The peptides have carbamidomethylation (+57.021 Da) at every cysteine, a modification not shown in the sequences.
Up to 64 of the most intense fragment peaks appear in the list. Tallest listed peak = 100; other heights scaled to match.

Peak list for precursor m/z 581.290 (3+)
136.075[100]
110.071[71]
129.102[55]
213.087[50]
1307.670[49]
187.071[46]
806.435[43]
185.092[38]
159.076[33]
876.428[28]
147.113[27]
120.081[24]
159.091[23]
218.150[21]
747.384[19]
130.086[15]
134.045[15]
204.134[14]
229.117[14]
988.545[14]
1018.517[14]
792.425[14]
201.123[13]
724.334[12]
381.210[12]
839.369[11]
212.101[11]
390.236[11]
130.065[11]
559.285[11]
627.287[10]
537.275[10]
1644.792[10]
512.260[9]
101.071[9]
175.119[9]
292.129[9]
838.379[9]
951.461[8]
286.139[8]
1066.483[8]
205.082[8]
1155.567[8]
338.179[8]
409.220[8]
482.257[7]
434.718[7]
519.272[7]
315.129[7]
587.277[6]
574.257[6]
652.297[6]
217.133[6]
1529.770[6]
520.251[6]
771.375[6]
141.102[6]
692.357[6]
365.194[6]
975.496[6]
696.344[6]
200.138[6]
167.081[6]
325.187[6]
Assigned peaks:
y1 +K	147.113
y2 +A	218.150
y3 +Y	381.210
y4 +T	482.257
y7 +PNL	806.435
y9 +PD	1018.517
y10 +H	1155.567
y14	1529.770
y15 +D	1644.792
b2 +PD	213.087
b6	587.277
b7 +H	724.334
b11(2+)	574.257
y1-H2O	129.102
y1-NH3	130.086
y2-H2O	200.138
y2-NH3	201.123
y6-NH3	692.357
y12-H2O	1307.670
a2	185.092
a6	559.285
a7	696.344
int PN	212.101
int PNL	325.187
imm. H	110.071
imm. F	120.081
imm. Y	136.075
Candidate: PDFGGLHPDPNLTYAK
P(correct): 99%
Alternative assignments: -
Modified residues: none
Molecular formula: C80H116N20O24
Cleavages seen: 10 of 15
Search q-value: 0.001
From protein: phosphoglucomutase (alpha-D-glucose-1,6-bisphosphate-dependent) (DASC09_050740, A0AAV5QSN5)
Protein positions: 254-269
Precursor neutral mass: 1740.848 Da
Order not shown by the fragments: F3-L6, P8-D9, P10-N11

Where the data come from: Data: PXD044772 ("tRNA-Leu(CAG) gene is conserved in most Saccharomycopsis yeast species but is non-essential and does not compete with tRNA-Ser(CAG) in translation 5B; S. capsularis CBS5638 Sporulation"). Source species: Saccharomycopsis capsularis. The sample: strain: CBS5638; material: cells; treatment: sporulation; time: 24 days; medium: YM agar. Digestion protease: trypsin. MS/MS acquired on Q Exactive. Note that fragments of known charge are reported as if singly charged.